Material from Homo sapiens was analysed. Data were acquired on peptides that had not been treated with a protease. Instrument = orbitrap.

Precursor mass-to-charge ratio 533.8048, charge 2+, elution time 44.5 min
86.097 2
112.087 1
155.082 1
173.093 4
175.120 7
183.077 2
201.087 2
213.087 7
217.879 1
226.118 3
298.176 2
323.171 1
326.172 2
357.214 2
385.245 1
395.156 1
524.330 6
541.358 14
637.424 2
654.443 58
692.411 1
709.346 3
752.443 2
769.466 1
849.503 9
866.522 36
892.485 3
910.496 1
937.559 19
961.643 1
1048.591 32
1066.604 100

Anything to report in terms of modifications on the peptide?
None.

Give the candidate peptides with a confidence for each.
EAPDIPLRR
Assignment confidence: high, 99%

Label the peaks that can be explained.
prec (1066.604); y5 (654.443); y7 (866.522); y8 (937.559); y4 (541.358); y7-NH3 (849.503); y1 (175.120); internal PD (213.087); y4-NH3 (524.330); a2 (173.093); b8 (892.485); internal PDI (326.172); imm(L/I) (86.097); b2 (201.087); y6-NH3 (752.443); b2-H2O (183.077); imm(R-NH3) (112.087); b4-H2O (395.156); internal PDIPLR (692.411); y6 (769.466)

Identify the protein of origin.
Spatacsin (SPG11, Q96JI7), residues 1944 to 1952.